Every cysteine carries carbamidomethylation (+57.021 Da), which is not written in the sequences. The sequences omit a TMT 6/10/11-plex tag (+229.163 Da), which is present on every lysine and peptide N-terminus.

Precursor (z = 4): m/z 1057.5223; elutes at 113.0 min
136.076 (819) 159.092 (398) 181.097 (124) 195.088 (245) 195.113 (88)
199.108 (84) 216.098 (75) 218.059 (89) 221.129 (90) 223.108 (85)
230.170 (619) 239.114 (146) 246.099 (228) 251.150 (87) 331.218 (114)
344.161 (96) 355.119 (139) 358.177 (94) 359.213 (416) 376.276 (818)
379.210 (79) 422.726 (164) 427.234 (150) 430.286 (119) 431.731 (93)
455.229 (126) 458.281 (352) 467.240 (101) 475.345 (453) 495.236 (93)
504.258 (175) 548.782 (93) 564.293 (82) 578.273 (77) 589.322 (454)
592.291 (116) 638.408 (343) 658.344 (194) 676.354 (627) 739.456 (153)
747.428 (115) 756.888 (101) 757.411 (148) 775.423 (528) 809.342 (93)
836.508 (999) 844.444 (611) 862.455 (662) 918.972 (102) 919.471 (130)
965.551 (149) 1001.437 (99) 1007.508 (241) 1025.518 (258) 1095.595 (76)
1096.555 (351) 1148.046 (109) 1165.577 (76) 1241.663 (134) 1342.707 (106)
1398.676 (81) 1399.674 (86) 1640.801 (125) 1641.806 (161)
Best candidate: EVMSVSYASTNLEWLHGCPPPYHTFEEPTYVK (prob. 99%)
Modifications: only the fixed ones
Theoretical neutral mass: 4226.0535 Da
Matched intensity: 86%
Cleavages seen: 19 of 31
Measured neutral mass: 4226.060 Da
Interpreted peaks: imm(Y) 136.076 | imm(W) 159.092 | int. PT-H2O 181.097 | int. HG 195.088 | int. PP 195.113 | int. PT 199.108 | int. TN 216.098 | int. GC 218.059 | cleaved tag 230.170 | int. HT 239.114 | int. LH 251.150 | a1 331.218 | int. HGC 355.119 | int. PPY 358.177 | b1 359.213 | y1 376.276 | a2 430.286 | int. PPPY 455.229 | b2 458.281 | y2 475.345 | int. PPYH 495.236 | b3 589.322 | int. PPPYH 592.291 | y3 638.408 | b4-H2O 658.344 | b4 676.354 | y4 739.456 | a5 747.428 | b5-H2O 757.411 | b5 775.423 | y5 836.508 | b6-H2O 844.444 | b6 862.455 | y13^2+ 918.972 | y13^2+ iso1 919.471 | y6 965.551 | b7-H2O 1007.508 | b7 1025.518 | b8 1096.555 | b9-H2O 1165.577 | y8 1241.663 | y9 1342.707 | b11 1398.676 | b11 iso1 1399.674 | b13 1640.801 | b13 iso1 1641.806

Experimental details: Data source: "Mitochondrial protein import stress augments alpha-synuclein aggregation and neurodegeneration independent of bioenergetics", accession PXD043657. The sample is from Mus musculus. Experimental condition: material: spinal cord, Triton X-100 insoluble fraction; extract: 0.5% Triton X-100 insoluble fraction. The digestion used trypsin. Recorded on Orbitrap Fusion Lumos.